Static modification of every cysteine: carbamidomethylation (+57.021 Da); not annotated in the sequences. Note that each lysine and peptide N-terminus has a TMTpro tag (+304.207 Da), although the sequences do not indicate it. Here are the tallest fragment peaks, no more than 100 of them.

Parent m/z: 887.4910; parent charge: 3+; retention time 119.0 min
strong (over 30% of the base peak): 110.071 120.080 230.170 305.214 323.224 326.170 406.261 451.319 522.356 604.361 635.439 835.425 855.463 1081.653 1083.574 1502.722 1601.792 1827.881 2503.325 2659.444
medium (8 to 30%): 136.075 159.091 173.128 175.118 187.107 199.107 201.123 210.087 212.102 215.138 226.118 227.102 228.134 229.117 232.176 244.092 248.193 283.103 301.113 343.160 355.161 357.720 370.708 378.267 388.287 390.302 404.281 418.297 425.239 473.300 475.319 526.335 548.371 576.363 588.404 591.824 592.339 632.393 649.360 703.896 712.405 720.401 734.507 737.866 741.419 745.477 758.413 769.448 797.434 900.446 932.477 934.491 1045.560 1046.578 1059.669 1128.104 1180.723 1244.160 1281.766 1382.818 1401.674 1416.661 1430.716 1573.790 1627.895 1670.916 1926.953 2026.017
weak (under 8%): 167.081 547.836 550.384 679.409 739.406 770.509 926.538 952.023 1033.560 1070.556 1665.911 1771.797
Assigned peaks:
  451.319 y1
  522.356 y2
  635.439 y3
  734.507 y4
  1081.653 y7
  1180.723 y8
  1281.766 y9
  1382.818 y10
  1627.895 y12
  1128.104 y18++
  406.261 b1
  592.339 b2
  649.360 b3
  720.401 b4
  835.425 b5
  934.491 b6
  1033.560 b7
  1827.881 b14
  1926.953 b15
  2026.017 b16
  378.267 a1
  244.092 GAD internal
  343.160 GADV internal
  159.091 imm(W)
  305.214 intact tag
Sequences that fit:
- TWGADVVNMTTVPEVVLAK and a sodium ion in place of a proton (+21.982 Da), position not fixed by the fragments (good, 90%)
Protein: S-methyl-5'-thioadenosine phosphorylase (Mtap, Q9CQ65) | Species: Mus musculus | Observed mass: 2659.451 Da

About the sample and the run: The origin of the sample is Mus musculus. Experimental condition: material: chondrocytes; extract: total protein (unenriched); fraction: 11. The protease used was trypsin. Analysis was carried out on Orbitrap Fusion Lumos.